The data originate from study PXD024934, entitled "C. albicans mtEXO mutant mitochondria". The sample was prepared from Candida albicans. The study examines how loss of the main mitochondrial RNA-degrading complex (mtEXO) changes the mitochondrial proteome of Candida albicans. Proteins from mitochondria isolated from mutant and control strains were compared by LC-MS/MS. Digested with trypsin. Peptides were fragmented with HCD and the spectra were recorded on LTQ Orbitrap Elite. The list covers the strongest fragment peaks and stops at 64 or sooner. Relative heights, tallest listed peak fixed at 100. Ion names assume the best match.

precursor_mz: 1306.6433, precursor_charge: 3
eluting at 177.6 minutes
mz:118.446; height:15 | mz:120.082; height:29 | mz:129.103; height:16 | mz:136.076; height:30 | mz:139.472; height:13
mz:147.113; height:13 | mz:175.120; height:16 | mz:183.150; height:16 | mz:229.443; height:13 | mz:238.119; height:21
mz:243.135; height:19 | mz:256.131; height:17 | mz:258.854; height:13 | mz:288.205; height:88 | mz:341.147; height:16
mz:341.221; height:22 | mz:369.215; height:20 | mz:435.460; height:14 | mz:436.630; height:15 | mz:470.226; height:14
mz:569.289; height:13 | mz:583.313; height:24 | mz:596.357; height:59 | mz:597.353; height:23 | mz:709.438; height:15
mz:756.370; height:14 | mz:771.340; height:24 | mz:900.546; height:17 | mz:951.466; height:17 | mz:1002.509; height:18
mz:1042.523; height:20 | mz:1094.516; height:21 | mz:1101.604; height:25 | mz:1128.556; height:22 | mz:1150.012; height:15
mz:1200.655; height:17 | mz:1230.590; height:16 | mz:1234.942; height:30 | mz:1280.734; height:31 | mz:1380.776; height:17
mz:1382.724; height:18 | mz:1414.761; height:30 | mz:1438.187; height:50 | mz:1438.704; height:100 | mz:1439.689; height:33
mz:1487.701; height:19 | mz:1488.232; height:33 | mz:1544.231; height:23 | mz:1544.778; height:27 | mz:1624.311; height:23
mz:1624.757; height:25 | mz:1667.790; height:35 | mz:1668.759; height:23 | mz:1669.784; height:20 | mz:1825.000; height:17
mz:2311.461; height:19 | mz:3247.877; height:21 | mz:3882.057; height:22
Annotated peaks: y1 (175.120), y2 (288.205), y10 (1101.604), y11 (1200.655), y13 (1414.761), y26^2 (1438.704), y27^2 (1488.232), y28^2 (1544.778), b5 (470.226), b6 (583.313), b10 (1042.523), internal PTG-18 (238.119), internal PTG (256.131), internal PTGL (369.215)
First choice: VDPTGLSC(+57.02)IVPMASHVDQ(+0.98)TEHDLDVVVTEQGLADLR, probability 65% or VDPTGLSC(+57.02)IVPMASHVDQTEHDLDVVVTEQGLADLR via the M+1 peak, probability 10% or another sequence or form, probability 25%
Precursor neutral mass: 3916.908 Da